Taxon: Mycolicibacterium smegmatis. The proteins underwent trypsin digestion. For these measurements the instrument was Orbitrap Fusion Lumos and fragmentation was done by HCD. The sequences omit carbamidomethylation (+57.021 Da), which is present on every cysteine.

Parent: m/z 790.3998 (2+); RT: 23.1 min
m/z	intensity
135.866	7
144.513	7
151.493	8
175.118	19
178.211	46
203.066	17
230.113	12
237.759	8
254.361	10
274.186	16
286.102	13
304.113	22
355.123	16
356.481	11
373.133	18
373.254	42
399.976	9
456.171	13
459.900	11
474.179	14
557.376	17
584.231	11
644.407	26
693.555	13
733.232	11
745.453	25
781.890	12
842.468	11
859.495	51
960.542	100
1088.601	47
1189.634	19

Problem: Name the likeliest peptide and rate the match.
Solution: SDTSTQTNTSAIVVR (99%)

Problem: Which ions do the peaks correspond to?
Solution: 175.118: y1, 274.186: y2, 373.254: y3, 557.376: y5, 644.407: y6, 745.453: y7, 859.495: y8, 960.542: y9, 1088.601: y10, 203.066: b2, 304.113: b3, 842.468: y8-NH3, 286.102: b3-H2O, 373.133: b4-H2O, 474.179: b5-H2O, 781.890: p-NH3^2, 230.113: TQ internal